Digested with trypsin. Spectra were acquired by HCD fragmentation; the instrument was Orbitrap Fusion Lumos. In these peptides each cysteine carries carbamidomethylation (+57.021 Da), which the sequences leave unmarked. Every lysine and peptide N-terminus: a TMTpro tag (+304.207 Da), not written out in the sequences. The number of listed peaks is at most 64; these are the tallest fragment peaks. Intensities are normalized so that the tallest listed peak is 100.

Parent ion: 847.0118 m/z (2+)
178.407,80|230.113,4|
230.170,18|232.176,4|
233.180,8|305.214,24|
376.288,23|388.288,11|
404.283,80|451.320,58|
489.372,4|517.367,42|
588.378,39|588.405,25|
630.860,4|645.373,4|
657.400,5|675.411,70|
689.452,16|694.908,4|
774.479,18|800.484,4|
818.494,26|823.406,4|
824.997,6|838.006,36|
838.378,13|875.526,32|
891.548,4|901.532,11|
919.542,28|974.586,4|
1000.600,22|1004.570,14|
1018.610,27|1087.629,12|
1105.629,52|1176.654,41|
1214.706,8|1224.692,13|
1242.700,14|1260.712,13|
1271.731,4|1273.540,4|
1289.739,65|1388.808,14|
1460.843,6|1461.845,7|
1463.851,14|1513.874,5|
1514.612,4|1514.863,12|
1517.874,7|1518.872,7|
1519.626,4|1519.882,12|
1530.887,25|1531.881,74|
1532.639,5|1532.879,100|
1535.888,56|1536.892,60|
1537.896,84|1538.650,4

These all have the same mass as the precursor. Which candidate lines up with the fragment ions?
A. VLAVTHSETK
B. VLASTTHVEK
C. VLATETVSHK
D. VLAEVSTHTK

C, peptide VLATETVSHK.

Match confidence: confident, 99%
Annotated peaks: 404.283 is b1; 675.411 is y3; 1289.739 is y9; 451.320 is y1; 517.367 is b2; 1176.654 is y8; 588.378 is y2; 838.006 is precursor-H2O++; 875.526 is y5; 919.542 is b6; 1018.610 is b7; 818.494 is b5; 588.405 is b3; 305.214 is tag ion; 376.288 is a1; 1000.600 is b7-H2O; 774.479 is y4; 689.452 is b4; 1004.570 is y6; 1242.700 is b9; 1224.692 is b9-H2O; 1087.629 is b8-H2O; 901.532 is b6-H2O; 1214.706 is a9; 657.400 is y3-H2O; 489.372 is a2; 1271.731 is y9-H2O; 800.484 is b5-H2O; 645.373 is y9++; 891.548 is a6